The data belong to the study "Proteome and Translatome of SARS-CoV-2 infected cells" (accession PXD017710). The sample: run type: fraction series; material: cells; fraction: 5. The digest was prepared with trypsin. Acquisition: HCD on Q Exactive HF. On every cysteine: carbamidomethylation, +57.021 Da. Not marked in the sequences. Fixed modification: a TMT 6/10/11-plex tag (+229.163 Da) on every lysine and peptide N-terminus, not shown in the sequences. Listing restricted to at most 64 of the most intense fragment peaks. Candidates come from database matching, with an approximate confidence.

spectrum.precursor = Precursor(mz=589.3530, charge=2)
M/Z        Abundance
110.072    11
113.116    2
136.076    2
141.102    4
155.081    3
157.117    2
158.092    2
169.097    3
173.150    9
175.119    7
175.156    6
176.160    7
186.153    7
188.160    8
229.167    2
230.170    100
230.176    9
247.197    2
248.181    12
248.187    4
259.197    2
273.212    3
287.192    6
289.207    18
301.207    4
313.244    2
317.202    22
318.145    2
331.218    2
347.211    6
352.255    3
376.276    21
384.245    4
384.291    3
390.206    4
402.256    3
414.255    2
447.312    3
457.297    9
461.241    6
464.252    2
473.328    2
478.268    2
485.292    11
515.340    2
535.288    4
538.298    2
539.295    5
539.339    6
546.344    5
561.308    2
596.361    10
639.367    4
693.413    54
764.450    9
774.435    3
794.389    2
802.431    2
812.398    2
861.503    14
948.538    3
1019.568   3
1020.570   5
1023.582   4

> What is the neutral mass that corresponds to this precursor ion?
It is 1176.691 Da, since (m/z − 1.00728) × 2 gives that value.

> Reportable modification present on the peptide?
Modifications to report: none.

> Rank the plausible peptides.
SPAPGYK
Confidence in the match: very strong

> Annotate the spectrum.
intact tag = 230.17 | y4+ = 693.41 | b1+ = 317.20 | y1+ = 376.28 | a1+ = 289.21 | y6+ = 861.50 | b3+ = 485.29 | y3+ = 596.36 | a3+ = 457.30 | y5+ = 764.45 | y4++ = 347.21 | y2+ = 539.34 | b5+ = 639.37 | a6+ = 774.44 | b2+ = 414.26 | int. PGY = 318.15 | Y immonium = 136.08 | b6+ = 802.43

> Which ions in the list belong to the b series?
b1, b2, b3, b5 and b6.

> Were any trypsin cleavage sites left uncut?
It has none.